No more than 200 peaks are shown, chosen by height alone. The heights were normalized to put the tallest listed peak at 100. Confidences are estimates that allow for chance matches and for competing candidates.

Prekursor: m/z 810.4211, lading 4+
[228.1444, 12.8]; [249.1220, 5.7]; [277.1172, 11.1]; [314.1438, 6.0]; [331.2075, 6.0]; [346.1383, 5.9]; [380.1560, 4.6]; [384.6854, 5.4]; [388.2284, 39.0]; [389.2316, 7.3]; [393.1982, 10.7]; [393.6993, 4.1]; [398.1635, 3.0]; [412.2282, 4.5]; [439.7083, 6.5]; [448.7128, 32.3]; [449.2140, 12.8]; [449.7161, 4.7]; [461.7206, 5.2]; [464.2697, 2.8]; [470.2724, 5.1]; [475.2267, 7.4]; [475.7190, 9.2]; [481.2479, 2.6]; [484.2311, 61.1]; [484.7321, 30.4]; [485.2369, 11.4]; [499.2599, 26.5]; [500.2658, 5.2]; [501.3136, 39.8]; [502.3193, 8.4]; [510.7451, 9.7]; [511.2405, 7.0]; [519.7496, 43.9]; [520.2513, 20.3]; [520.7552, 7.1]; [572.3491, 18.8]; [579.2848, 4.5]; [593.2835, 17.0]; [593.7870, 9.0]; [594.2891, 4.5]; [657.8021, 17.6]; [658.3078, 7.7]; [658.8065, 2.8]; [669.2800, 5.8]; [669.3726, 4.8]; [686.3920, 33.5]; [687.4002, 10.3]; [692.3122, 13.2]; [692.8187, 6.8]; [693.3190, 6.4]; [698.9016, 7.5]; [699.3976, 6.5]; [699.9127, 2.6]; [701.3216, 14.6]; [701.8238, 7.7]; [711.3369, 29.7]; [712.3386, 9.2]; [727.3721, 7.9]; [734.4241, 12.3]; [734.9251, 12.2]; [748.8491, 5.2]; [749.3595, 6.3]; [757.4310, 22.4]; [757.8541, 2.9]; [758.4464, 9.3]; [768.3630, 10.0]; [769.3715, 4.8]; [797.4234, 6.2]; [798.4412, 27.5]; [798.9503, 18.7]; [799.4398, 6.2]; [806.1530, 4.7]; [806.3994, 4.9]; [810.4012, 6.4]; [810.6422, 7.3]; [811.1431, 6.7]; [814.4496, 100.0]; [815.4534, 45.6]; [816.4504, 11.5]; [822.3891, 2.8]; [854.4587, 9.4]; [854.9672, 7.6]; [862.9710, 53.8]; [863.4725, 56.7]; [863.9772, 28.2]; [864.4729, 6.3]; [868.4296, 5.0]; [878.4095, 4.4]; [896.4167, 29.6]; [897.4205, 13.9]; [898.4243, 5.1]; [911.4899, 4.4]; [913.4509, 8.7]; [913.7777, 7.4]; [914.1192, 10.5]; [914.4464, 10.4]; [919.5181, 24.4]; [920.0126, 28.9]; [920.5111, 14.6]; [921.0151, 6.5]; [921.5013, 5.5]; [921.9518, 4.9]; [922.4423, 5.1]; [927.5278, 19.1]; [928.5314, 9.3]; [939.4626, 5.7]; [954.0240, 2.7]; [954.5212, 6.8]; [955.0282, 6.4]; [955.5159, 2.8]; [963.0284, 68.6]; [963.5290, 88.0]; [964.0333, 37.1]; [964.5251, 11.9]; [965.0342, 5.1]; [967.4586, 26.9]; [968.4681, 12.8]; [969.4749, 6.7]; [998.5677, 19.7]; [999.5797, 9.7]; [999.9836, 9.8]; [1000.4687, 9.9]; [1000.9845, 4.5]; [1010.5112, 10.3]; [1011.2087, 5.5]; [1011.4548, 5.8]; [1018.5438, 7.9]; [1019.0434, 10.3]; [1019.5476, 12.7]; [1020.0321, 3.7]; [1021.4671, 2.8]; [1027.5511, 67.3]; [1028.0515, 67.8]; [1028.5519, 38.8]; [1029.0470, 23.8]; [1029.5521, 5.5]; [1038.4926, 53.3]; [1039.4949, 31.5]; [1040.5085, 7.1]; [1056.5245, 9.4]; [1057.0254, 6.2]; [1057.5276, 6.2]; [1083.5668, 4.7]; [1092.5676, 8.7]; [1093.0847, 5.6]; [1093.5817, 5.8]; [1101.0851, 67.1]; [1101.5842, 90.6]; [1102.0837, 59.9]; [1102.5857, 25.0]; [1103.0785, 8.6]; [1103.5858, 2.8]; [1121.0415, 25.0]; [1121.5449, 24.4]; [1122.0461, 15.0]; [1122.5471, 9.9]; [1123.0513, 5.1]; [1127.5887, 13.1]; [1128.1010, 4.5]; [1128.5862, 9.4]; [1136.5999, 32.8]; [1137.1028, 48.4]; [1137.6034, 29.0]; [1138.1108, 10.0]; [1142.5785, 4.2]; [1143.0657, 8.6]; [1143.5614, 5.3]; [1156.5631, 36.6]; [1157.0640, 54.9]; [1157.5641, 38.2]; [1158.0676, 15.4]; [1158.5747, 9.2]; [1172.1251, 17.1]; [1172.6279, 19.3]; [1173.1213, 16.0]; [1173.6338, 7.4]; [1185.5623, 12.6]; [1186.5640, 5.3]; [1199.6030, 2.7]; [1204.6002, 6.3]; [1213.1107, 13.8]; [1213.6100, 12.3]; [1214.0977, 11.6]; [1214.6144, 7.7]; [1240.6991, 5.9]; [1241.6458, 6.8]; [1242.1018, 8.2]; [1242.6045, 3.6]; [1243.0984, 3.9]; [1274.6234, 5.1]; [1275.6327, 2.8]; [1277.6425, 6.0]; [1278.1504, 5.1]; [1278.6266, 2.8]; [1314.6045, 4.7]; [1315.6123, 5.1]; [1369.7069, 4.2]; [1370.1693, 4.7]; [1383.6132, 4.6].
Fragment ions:
| m/z | ion |
|---|---|
| 814.4496 | y9+ |
| 1101.5842 | y21++ iso1 |
| 963.5290 | y19++ iso1 |
| 963.0284 | y19++ |
| 1028.0515 | y20++ iso1 |
| 1027.5511 | y20++ |
| 1101.0851 | y21++ |
| 484.2311 | b10++ |
| 1102.0837 | y21++ iso2 |
| 863.4725 | y17++ iso1 |
| 1157.0640 | b22++ iso1 |
| 862.9710 | y17++ |
| 1038.4926 | b11+ |
| 1137.1028 | y22++ iso1 |
| 815.4534 | y9+ iso1 |
| 519.7496 | b11++ |
| 501.3136 | y5+ |
| 388.2284 | y4+ |
| 1028.5519 | y20++ iso2 |
| 1157.5641 | a12+ |
| 964.0333 | y19++ iso2 |
| 1156.5631 | b22++ |
| 686.3920 | y7+ |
| 1136.5999 | y22++ |
| 448.7128 | b9++ |
| 1039.4949 | b11+ iso1 |
| 484.7321 | b10++ iso1 |
| 711.3369 | b7+ |
| 896.4167 | b9+ |
| 1137.6034 | y22++ iso2 |
| 920.0126 | y18++ iso1 |
| 863.9772 | y17++ iso2 |
| 798.4412 | y16++ |
| 967.4586 | b10+ |
| 499.2599 | b5+ |
| 1102.5857 | y21++ iso3 |
| 1121.0415 | b21++ |
| 1121.5449 | b21++ iso1 |
| 919.5181 | y18++ |
| 1029.0470 | y20++ iso3 |
| 757.4310 | y8+ |
| 520.2513 | b11++ iso1 |
| 998.5677 | y11+ |
| 1172.6279 | y23++ iso1 |
| 927.5278 | y10+ |
| 572.3491 | y6+ |
| 657.8021 | b13++ |
| 1172.1251 | y23++ |
| 593.2835 | b12++ |
| 1173.1213 | y23++ iso2 |
| 1122.0461 | b21++ iso2 |
| 701.3216 | b14++ |
| 920.5111 | y18++ iso2 |
| 897.4205 | b9+ iso1 |
| 1213.1107 | b23++ |
| 692.3122 | b14-H2O++ |
| 1127.5887 | y22-H2O++ |
| 968.4681 | b10+ iso1 |
| 228.1444 | b2+ |
| 449.2140 | b9++ iso1 |
| 1019.5476 | y20-H2O++ iso2 |
| 1185.5623 | b12+ |
| 1213.6100 | b23++ iso1 |
| 734.4241 | y15++ |
| 734.9251 | y15++ iso1 |
| 816.4504 | y9+ iso2 |
| 485.2369 | b10++ iso2 |
| 277.1172 | FE internal |
| 914.1192 | b27+++ iso2 |
| 914.4464 | b27+++ iso3 |
| 687.4002 | y7+ iso1 |
| 1019.0434 | y20-H2O++ iso1 |
| 1138.1108 | y22++ iso3 |
| 768.3630 | b8+ |
| 1122.5471 | b21++ iso3 |
| 999.9836 | b19++ |
| 510.7451 | b11-H2O++ |
| 999.5797 | y11+ iso1 |
| 1056.5245 | b20++ |
| 854.4587 | y17-NH3++ |
| 928.5314 | y10+ iso1 |
| 475.7190 | b10-NH3++ |
| 712.3386 | b7+ iso1 |
| 1158.5747 | a12+ iso1 |
| 593.7870 | b12++ iso1 |
| 1092.5676 | y21-NH3++ |
| 913.4509 | b27+++ |
| 502.3193 | y5+ iso1 |
| 1018.5438 | y20-H2O++ |
| 701.8238 | b14++ iso1 |
| 658.3078 | b13++ iso1 |
| 854.9672 | y17-NH3++ iso1 |
| 698.9016 | y14++ |
| 913.7777 | b27+++ iso1 |
| 475.2267 | b10-H2O++ |
| 389.2316 | y4+ iso1 |
| 520.7552 | b11++ iso2 |
| 511.2405 | b11-NH3++ |
| 692.8187 | b14-H2O++ iso1 |
| 954.5212 | y19-NH3++ |
| 969.4749 | b10+ iso2 |
| 921.0151 | y18++ iso3 |
| 699.3976 | y14++ iso1 |
| 439.7083 | b9-H2O++ |
| 693.3190 | b14-H2O++ iso2 |
| 955.0282 | y19-NH3++ iso1 |
| 864.4729 | y17++ iso3 |
| 1204.6002 | b23-NH3++ |
| 1057.5276 | b20++ iso2 |
| 1057.0254 | b20++ iso1 |
| 797.4234 | y9-NH3+ |
| 314.1438 | GANA internal |
| 331.2075 | y3+ |
| 1240.6991 | y13+ |
| 939.4626 | a10+ |
| 249.1220 | FE-CO internal |
| 384.6854 | b8++ |
| 1186.5640 | b12+ iso1 |
| 748.8491 | b15-H2O++ |
| 500.2658 | b5+ iso1 |
| 898.4243 | b9+ iso2 |
| 1315.6123 | b13+ iso1 |
| 470.2724 | ARLE internal |
| 868.4296 | a9+ |
| 806.3994 | parent-NH3++++ iso1 |
| 669.3726 | y7-NH3+ |
| 769.3715 | b8+ iso1 |
| 806.1530 | parent-NH3++++ |
| 1314.6045 | b13+ |
| 449.7161 | b9++ iso2 |
| 1383.6132 | b14-H2O+ |
| 594.2891 | b12++ iso2 |
| 579.2848 | b6-NH3+ |
| 412.2282 | b4+ |
| 878.4095 | b9-H2O+ |
| 398.1635 | PDGQ internal |
| 757.8541 | b15++ |
| 1021.4671 | b11-NH3+ |
| 822.3891 | b16++ |
| 464.2697 | y10++ |
| 658.8065 | b13++ iso2 |
| 954.0240 | y19-H2O++ |
| 481.2479 | b5-H2O+ |
Peptide: ARPSSPDGQAAFESIEQARLEAIGANALGGVR
Match confidence: 99%
Could also be: none in contention
Calculated monoisotopic mass: 3237.6491 Da; Error: +1.9 ppm; Share of listed intensity explained: 88%; Bonds covered: 26 of 31; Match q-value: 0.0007; From protein: Cobaltochelatase subunit CobT (CCNA_00708, A0A0H3C7M1); Taxon: Caulobacter vibrioides; Residues the ladder does not order: A1-R2, P3-S4, P6-D7, G30-R32

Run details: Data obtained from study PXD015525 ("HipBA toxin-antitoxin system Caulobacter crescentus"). The analysed material came from Caulobacter vibrioides NA1000. Conditions of this sample: strain: NA1000; material: cells; genotype: wild type; time: exponential phase; medium: PYE; extract: SCX fraction, IMAC phosphopeptide enrichment. Digestion of the proteins employed trypsin. Recorded with HCD fragmentation (instrument: Q Exactive).